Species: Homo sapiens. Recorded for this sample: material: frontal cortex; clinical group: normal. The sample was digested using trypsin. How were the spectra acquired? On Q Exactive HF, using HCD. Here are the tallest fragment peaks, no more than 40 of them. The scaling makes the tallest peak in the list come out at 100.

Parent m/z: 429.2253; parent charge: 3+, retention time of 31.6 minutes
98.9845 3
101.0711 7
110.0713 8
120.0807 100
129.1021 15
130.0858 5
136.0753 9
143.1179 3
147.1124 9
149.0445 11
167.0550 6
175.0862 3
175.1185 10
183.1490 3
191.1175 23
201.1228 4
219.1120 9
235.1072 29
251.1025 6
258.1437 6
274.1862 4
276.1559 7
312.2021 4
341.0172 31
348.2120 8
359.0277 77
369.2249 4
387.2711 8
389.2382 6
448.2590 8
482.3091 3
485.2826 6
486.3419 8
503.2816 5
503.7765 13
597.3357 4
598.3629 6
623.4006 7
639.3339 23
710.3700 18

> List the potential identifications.
1) DFQSGQHVIVR (0.99)

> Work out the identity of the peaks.
| m/z | ion |
|---|---|
| 101.0711 | imm Q |
| 110.0713 | imm H |
| 120.0807 | imm F |
| 175.1185 | y1 |
| 235.1072 | a2 |
| 274.1862 | y2 |
| 312.2021 | y5²⁺ |
| 387.2711 | y3 |
| 448.2590 | y8²⁺ |
| 486.3419 | y4 |
| 503.2816 | y9-H2O²⁺ |
| 503.7765 | y9-NH3²⁺ |
| 623.4006 | y5 |

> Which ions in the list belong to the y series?
y1, y2, y3, y4, y5 and y8.